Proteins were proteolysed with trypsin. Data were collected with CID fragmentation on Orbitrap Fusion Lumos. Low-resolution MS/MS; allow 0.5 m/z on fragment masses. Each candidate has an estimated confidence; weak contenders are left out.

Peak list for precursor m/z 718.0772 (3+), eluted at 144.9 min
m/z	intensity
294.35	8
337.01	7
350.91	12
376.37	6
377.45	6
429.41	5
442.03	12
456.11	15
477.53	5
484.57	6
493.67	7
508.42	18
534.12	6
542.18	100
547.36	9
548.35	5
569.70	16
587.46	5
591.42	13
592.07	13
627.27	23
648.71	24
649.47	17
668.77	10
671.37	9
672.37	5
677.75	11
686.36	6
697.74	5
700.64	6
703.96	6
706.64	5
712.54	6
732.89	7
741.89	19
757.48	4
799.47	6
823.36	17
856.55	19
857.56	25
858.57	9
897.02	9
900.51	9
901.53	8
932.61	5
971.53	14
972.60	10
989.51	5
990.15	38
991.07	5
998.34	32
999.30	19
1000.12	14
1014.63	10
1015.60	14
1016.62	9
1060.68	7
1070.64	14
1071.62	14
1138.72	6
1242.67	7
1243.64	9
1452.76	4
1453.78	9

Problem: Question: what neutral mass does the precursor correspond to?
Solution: M = (m/z − 1.00728) × 3 = 2151.210 Da.

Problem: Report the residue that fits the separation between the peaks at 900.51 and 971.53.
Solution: Here the gap is 71.02, a match for alanine (A) with its residue mass of 71.04.

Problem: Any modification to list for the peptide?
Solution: Yes, it bears a TMT 6/10/11-plex tag on the N-terminus and a TMT 6/10/11-plex tag on K1.

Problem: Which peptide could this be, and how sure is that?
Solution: (tmt)-K(tmt)LPIGDVATQYFADR
Estimated confidence: 99%
Alternatives: -

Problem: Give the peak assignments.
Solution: b1++ = 294.35, b2++ = 350.91, y7-H2O++ = 442.03, b4++ = 456.11, b5++ = 484.57, y4 = 508.42, b6++ = 542.18, b1 = 587.46, b7++ = 591.42, b8++ = 627.27, b9-H2O++ = 668.77, y5 = 671.37, y5 13C = 672.37, b9++ = 677.75, b2 = 700.64, b10++ = 741.89, y6 = 799.47, b11++ = 823.36, b12++ = 897.02, y7 = 900.51, y8 = 971.53, y8 13C = 972.60, b14++ = 989.51, y9 = 1070.64, y11 = 1242.67, y13 = 1452.76

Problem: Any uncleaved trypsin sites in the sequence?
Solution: missed=1; after K1.

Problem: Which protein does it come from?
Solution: T-complex protein 1 subunit eta (CCT7, Q99832), residues 292 to 306.

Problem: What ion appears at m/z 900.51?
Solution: You are looking at y7 at m/z 900.51, which corresponds to the last 7 residues (TQYFADR), charge 1+.